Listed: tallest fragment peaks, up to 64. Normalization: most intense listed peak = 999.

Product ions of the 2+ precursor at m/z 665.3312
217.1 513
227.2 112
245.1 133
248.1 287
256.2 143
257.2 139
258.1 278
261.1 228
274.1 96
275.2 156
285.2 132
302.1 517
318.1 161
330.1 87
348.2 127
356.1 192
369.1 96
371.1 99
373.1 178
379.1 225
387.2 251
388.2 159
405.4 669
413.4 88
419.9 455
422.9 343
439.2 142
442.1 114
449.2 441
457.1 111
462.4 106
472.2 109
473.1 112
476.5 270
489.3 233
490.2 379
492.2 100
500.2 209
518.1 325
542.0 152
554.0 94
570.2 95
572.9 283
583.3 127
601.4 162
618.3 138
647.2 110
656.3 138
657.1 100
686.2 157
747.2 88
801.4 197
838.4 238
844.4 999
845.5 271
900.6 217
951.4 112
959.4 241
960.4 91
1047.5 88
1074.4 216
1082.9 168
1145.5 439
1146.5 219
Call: IAADDPEETLQK
Assignment confidence: secure
Next best: n/a
Elemental formula: C56H92N14O23
Explained intensity: 32%
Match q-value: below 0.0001
Source protein: tRNA nuclease WapA (wapA, Q07833)
Taxon: Bacillus subtilis
Labelled peaks:
844.4,y7
1145.5,y10
422.9,y7 2+
258.1,y2-NH3
845.5,y7 13C
959.4,y8
489.3,y4
1146.5,y10 13C
1074.4,y9
388.2,y3
275.2,y2
256.2,b3
618.3,y5
656.3,p-H2O 2+
583.3,b6
371.1,b4
960.4,y8 13C
747.2,y6

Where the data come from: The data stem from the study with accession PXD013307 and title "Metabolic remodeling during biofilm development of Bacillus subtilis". Sample from Bacillus subtilis subsp. subtilis NCIB 3610 = ATCC 6051 = DSM 10. The sample: strain: NCIB 3610; material: pellicle biofilm cells; time: 32 h. The protein sample was treated with trypsin for digestion. How were the ions fragmented? By HCD. Expect fragment mass errors of up to 0.5 m/z.